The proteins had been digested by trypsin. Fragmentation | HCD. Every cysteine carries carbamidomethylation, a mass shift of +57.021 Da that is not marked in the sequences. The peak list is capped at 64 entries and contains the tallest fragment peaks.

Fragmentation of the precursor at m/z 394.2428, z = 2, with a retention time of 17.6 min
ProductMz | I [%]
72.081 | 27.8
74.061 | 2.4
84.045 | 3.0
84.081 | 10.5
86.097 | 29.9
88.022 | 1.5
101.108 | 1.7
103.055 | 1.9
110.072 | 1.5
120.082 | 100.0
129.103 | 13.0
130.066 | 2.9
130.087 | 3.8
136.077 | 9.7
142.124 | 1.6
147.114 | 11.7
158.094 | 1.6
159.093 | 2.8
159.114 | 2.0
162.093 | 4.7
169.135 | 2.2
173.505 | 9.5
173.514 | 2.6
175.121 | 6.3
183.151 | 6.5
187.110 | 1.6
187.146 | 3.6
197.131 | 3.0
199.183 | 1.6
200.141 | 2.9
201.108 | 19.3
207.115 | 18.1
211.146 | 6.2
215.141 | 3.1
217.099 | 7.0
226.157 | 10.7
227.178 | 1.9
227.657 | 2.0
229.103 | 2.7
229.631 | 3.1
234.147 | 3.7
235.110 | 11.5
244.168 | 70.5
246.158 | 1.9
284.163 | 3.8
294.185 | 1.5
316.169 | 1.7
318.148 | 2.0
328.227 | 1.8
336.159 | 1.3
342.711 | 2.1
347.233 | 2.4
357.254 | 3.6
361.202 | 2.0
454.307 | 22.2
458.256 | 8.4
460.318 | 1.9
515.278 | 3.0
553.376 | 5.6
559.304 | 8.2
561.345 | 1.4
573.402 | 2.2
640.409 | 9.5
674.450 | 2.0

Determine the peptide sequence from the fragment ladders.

Neutral mass 786.471 Da (precursor m/z 394.2428, 2+).

y ladder as read from the C-terminus, with water plus a proton (19.018) as the base:
y1 147.114: +128.096 = K
y2 244.168: +97.054 = P
y3 357.254: +113.086 = L/I
y4 454.307: +97.053 = P
y5 553.376: +99.069 = V
y6 640.409: +87.033 = S
Going from the last y ion to the whole peptide (MH+): 147.07 = F

Matched peptide: FSVPLPK. Calculated mass: 786.464 Da. These steps cannot tell L from I.

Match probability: 0.99
Labelled peaks:
147.114 y1 +K
244.168 y2 +P
357.254 y3 +L
454.307 y4 +P
227.657 y4^2
553.376 y5 +V
640.409 y6 +S
235.110 b2 +FS
129.103 y1-H2O
130.087 y1-NH3
226.157 y2-H2O
217.099 b2-H2O
316.169 b3-H2O
207.115 a2
159.114 int(SV-CO)
169.135 int(VP-CO)
183.151 int(PL-CO)
187.110 int(SV)
197.131 int(VP)
211.146 int(PL)
284.163 int(SVP)
72.081 immonium V
84.081 immonium K-NH3
86.097 immonium L/I
101.108 immonium K
120.082 immonium F